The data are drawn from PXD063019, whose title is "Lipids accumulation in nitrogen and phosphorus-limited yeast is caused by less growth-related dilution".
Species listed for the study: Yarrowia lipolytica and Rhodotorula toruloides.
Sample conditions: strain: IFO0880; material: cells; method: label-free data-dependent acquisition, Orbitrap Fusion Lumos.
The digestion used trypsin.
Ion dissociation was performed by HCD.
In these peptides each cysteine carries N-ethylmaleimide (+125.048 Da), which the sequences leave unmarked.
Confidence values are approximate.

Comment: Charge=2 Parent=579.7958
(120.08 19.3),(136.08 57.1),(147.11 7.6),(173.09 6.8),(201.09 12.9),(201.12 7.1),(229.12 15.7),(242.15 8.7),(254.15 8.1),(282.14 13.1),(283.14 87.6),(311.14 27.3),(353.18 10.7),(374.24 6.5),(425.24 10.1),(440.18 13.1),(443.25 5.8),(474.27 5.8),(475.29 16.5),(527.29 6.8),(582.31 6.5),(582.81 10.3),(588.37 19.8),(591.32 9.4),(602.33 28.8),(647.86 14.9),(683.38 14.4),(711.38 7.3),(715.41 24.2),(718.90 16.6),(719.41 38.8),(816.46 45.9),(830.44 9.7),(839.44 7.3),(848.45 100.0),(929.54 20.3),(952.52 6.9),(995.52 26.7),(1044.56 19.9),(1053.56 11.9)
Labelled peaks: 147.11: y1 | 374.24: y3 | 475.29: y4 | 588.37: y5 | 719.41: y6 | 848.45: y7 | 995.52: y8 | 311.14: b2 | 440.18: b3 | 830.44: y7-18 | 283.14: a2 | 120.08: imm(F) | 136.08: imm(Y)
Peptide matches:
1) YFEMLTNLK (0.99)
Modifications: none | Molecular formula: C54H83N11O15S | Precursor mass error: -1.8 ppm | Explained intensity: 55% | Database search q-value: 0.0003 | Precursor neutral mass: 1157.577 Da